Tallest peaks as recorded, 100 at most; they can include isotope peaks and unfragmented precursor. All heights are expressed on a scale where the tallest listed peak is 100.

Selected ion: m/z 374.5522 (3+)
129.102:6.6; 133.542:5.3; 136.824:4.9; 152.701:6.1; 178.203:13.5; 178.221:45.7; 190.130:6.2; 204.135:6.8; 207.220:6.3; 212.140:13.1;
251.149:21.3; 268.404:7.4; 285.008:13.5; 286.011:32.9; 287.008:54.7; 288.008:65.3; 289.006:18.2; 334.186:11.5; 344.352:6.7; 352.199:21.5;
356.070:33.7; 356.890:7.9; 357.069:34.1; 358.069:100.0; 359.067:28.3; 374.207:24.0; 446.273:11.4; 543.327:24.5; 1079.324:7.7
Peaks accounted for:
y2+ +GK: 204.135
y3+ +K(gg): 446.273
y4+ +P: 543.327
b2+ +LH: 251.149
b3+ +T: 352.199
y1-H2O+: 129.102
b3-H2O+: 334.186
Peptide call: LHTVQPK(gg)GK
Confidence: 0.98
Formula: C49H84N16O14; Theoretical neutral mass: 1120.6353 Da; Mass error: -0.5 ppm; Share of listed intensity explained: 16%; Bonds covered: 5 of 8; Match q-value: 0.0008; Neutral mass: 1120.635 Da

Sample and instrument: The analysed material came from Homo sapiens. Recorded for this sample: strain: HEK293T; material: cells; extract: K-ε-GG ubiquitin remnant peptide enrichment. Cleaved with trypsin. Instrument: Orbitrap Fusion Lumos (fragmentation by HCD).